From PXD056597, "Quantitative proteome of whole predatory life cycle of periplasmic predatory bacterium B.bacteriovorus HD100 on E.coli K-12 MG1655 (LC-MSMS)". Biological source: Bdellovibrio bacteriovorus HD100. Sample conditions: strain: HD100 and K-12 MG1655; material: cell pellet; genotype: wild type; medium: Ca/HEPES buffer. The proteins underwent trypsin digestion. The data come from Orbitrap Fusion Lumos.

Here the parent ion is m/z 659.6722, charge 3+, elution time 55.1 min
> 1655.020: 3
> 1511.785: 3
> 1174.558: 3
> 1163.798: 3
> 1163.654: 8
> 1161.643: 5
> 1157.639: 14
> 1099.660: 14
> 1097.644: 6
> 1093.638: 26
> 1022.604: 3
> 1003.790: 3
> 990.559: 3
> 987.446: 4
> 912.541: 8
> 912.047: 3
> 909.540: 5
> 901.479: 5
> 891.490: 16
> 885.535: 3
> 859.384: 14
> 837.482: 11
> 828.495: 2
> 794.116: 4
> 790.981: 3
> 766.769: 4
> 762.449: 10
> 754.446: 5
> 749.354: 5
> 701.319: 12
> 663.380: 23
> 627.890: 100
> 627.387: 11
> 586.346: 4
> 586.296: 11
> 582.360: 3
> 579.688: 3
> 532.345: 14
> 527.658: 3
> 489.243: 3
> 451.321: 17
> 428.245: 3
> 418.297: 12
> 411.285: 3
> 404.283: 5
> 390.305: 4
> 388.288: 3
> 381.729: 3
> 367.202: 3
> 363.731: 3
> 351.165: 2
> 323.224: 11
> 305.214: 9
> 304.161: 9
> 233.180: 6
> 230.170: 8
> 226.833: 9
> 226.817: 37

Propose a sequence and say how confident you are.
1. (tmtpro)-VQMVEVQGTPANDER, high, 99%

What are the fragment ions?
mz,ion
304.161,y2 +ER
701.319,y6
351.165,y6++
859.384,y8 +GT
987.446,y9 +Q
404.283,b1 +(tmtpro)-V
532.345,b2 +Q
663.380,b3 +M
762.449,b4 +V
891.490,b5 +E
990.559,b6 +V
1157.639,b8-H2O
305.214,whole tag

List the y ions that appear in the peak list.
y2, y6, y8 and y9.

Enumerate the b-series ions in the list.
b1, b2, b3, b4, b5 and b6.

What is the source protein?
Flagellar hook-associated protein 1 (flgK, Q6MQD3), residues 187 to 201.

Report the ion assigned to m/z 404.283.
What appears at m/z 404.283 is b1, namely the first residue (V), charge 1+.